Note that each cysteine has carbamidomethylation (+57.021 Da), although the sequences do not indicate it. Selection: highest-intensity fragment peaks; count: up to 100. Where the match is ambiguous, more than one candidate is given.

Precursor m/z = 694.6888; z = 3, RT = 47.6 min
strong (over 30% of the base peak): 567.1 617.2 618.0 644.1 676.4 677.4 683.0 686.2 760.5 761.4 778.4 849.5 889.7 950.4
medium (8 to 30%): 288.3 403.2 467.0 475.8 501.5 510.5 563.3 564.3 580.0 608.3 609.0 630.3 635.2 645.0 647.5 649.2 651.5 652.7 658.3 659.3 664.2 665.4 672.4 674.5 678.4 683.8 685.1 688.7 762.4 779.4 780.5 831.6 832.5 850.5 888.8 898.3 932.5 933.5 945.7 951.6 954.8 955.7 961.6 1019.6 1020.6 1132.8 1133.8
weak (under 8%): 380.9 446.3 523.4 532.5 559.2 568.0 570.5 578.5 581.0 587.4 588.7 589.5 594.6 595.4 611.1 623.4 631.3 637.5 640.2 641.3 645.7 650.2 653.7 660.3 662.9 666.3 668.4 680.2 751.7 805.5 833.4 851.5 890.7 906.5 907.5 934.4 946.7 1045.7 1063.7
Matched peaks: y2 +IR (288.3), y3 +D (403.2), y4 +C (563.3), y5 +T (664.2), y6 +N (778.4), y7 +A (849.5), y8 +T (950.4), y8^2 (475.8), y9 +L (1063.7), y9^2 (532.5), b5 (559.2), b7 +FV (805.5), b8 +T (906.5), b9 +L (1019.6), b9^2 (510.5), b10 +L (1132.8), b10^2 (567.1), b11^2 +T (617.2), b14^2 +ANT (760.5), b16^2 +CD (898.3), b17^2 +I (954.8), y8-H2O (932.5), b9-H2O^2 (501.5), b11-H2O^2 (608.3), b12-H2O^2 (644.1), b17-H2O^2 (945.7), y8-NH3 or y16^2 (933.5), y4 isotope (564.3), y6 isotope (779.4), y7 isotope (850.5), y8 isotope (951.6), b9 isotope (1020.6), b10 isotope (1133.8)
Peptide call: TDVKDFVTLLTANTCDIR - 98%
Molecular formula: C89H148N24O31S | Monoisotopic mass: 2081.0463 Da | Precursor error: -0.8 ppm | Bond coverage: 12 of 17 | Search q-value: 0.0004 | Source protein: ATPase family AAA domain-containing protein 5 (ATAD5, Q96QE3) | Location: 1377-1394 | Taxon: Homo sapiens | Stretches of unproven order: T1-D5, F6-V7

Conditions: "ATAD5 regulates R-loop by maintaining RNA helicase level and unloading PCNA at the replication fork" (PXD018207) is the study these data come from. organism=Homo sapiens. Sample conditions: strain: HEK293T; material: nuclear extract; treatment: bait Strep-tagII-ATAD5; extract: Strep-Tactin pull-down. Cleaved with trypsin. The mass spectrometer used was Orbitrap Fusion Lumos, with CID as the fragmentation method. Expect fragment mass errors of up to 0.5 m/z.